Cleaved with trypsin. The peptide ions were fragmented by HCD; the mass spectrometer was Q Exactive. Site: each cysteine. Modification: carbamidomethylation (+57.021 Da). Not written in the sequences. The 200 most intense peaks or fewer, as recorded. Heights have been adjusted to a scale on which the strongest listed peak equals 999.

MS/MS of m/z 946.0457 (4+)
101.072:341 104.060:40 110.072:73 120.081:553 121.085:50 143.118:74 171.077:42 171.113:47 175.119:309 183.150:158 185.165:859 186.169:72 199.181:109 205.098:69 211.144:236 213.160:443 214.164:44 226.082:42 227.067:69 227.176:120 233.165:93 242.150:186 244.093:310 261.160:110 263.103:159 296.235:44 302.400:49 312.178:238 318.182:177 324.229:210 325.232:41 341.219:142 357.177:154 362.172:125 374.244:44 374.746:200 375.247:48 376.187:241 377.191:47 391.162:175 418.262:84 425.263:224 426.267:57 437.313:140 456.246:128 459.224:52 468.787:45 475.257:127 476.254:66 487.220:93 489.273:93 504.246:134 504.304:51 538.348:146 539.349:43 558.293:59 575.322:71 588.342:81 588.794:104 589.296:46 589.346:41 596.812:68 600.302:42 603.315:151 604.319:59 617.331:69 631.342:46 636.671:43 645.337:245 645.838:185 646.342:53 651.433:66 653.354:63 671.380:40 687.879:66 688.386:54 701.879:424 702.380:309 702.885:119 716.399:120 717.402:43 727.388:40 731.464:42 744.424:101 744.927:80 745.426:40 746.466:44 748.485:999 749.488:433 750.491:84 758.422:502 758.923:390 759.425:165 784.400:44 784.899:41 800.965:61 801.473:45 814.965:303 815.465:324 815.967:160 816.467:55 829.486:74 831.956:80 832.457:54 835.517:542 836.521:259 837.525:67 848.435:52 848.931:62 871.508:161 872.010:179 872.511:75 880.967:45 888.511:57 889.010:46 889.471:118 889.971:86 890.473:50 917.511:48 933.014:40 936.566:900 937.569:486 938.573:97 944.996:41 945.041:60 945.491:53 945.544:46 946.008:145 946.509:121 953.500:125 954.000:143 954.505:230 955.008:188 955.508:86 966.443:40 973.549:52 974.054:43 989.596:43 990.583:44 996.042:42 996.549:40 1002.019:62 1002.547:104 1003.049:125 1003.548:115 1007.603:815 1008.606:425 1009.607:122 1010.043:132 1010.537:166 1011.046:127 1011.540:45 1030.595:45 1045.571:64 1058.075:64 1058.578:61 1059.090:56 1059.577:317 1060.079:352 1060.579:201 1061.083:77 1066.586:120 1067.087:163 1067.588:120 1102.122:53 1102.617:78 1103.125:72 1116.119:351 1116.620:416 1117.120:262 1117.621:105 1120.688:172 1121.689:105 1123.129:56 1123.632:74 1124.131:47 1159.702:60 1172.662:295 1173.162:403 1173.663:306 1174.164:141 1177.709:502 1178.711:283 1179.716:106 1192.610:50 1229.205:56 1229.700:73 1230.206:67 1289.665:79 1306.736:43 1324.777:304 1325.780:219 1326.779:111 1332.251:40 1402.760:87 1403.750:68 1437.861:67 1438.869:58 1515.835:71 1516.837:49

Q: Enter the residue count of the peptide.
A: 33 amino acid residues.

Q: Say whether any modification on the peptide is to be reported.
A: No modification to report.

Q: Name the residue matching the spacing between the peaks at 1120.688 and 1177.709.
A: Gap of 57.021 observed, consistent with residue mass 57.021 for glycine (G).

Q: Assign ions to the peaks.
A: y1+ +R 175.119 | y2+ +H 312.178 | y3+ +I 425.263 | y4+ +I 538.348 | y5+ +I 651.433 | y6+ +P 748.485 | y6++ 374.746 | y7+ +S 835.517 | y7++ 418.262 | y8+ +T 936.566 | y8++ 468.787 | y9+ +A 1007.603 | y9++ 504.304 | y10+ +I 1120.688 | y11+ +G 1177.709 | y12+ +F 1324.777 | y13+ +I 1437.861 | b2+ +VL 213.160 | b3+ +Q 341.219 | b4+ +D 456.246 | b5+ +F 603.315 | b6+ +I 716.399 | b7+ +I 829.486 | b15++ 880.967 | b16++ +F 954.505 | b16+++ 636.671 | b18++ +PL 1059.577 | b19++ +I 1116.119 | b20++ +L 1172.662 | b21++ +I 1229.205 | y6-NH3+ 731.464 | y9-H2O+ 989.596 | y9-NH3+ 990.583 | y11-H2O+ 1159.702 | a2+ 185.165 | a5+ 575.322 | int(GI-CO) 143.118 | int(GI) 171.113 | int(PL-CO) 183.150 | int(II-CO) 199.181 | int(FG) 205.098 | int(PL) 211.144 | int(II) 227.176 | int(FI-CO) 233.165 | int(LQ) 242.150 | int(QD) 244.093 | int(FI) 261.160 | int(DF) 263.103 | int(IFG) 318.182 | int(PLI) 324.229 | int(LQD) 357.177 | int(FII) 374.244 | int(DFI) 376.187 | int(QDF) 391.162 | int(PLIL) 437.313 | int(DFII) 489.273 | int(LQDF) 504.246 | imm(Q) 101.072 | imm(H) 110.072 | imm(F) 120.081 | imm(F) isotope 121.085 | a2+ isotope 186.169 | b2+ isotope 214.164 | int(PLI) isotope 325.232 | y6++ isotope 375.247 | int(DFI) isotope 377.191 | y3+ isotope 426.267 | y4+ isotope 539.349 | b5+ isotope 604.319 | b6+ isotope 717.402 | y6+ isotope 749.488 | y6+ 2nd isotope 750.491 | y7+ isotope 836.521 | y7+ 2nd isotope 837.525 | y8+ isotope 937.569 | y8+ 2nd isotope 938.573 | b16++ isotope 955.008 | b16++ 2nd isotope 955.508 | y9+ isotope 1008.606 | y9+ 2nd isotope 1009.607 | b18++ isotope 1060.079 | b18++ 2nd isotope 1060.579 | b18++ 3rd isotope 1061.083 | b19++ isotope 1116.620 | b19++ 2nd isotope 1117.120 | b19++ 3rd isotope 1117.621 | y10+ isotope 1121.689 | b20++ isotope 1173.162 | b20++ 2nd isotope 1173.663 | b20++ 3rd isotope 1174.164 | y11+ isotope 1178.711 | y11+ 2nd isotope 1179.716 | b21++ isotope 1229.700 | b21++ 2nd isotope 1230.206 | y12+ isotope 1325.780 | y12+ 2nd isotope 1326.779 | y13+ isotope 1438.869

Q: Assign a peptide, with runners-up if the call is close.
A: VLQDFIIISSQHLHEFPLILIFGIATSPIIIHR
Match probability: 99%
Other possibilities: none

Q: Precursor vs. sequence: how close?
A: The mass error is +1.1 ppm, as the calculated m/z is 946.0446.

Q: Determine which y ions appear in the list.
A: y1, y2, y3, y4, y5, y6, y7, y8, y9, y10, y11, y12 and y13.

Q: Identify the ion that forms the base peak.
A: That's y6+ at m/z 748.485, in other words the last 6 residues (PIIIHR), charge 1+.